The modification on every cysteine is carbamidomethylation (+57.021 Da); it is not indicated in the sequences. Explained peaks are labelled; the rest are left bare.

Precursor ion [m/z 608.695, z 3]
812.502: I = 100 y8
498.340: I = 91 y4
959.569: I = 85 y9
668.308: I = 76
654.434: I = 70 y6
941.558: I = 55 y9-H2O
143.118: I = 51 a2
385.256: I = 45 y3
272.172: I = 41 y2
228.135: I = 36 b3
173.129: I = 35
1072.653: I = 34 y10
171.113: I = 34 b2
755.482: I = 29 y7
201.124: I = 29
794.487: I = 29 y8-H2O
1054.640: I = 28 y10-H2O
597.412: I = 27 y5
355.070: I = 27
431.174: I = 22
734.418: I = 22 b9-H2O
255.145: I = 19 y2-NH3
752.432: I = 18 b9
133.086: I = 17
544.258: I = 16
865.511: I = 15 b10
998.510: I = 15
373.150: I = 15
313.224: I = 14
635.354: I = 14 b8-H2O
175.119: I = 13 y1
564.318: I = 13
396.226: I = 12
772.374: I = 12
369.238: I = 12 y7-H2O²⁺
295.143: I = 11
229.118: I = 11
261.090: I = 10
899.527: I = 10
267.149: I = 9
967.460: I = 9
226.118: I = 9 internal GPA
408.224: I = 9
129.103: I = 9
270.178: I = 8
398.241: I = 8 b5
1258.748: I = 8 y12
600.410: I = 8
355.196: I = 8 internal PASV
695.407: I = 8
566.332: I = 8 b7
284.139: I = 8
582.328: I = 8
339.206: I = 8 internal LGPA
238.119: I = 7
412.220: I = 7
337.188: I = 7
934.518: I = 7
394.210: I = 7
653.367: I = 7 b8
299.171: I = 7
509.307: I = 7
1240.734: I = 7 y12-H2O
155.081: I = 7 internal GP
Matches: {"AVGLGPASVIFGTGVLLPR": 0.99}
Intensity explained: 67%
Bonds covered: 15 of 18
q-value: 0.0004
Source protein: Transmembrane protein UsgS (SMACR_03523, A0A8S9A2Y1)
Protein's organism: Sordaria macrospora

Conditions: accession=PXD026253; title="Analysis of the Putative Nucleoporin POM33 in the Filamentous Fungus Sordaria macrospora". Sample organism: Sordaria macrospora. Experimental condition: material: mycelium; medium: biomalt maize medium (BMM), liquid; time: 3 days growth; extract: anti-TagRFP-T pulldown, in-gel tryptic digest. Proteins were digested with trypsin. The peptides were measured on Q Exactive HF. Peaks come from MaxQuant's processed lists, in which most multiply charged fragments are given as 1+.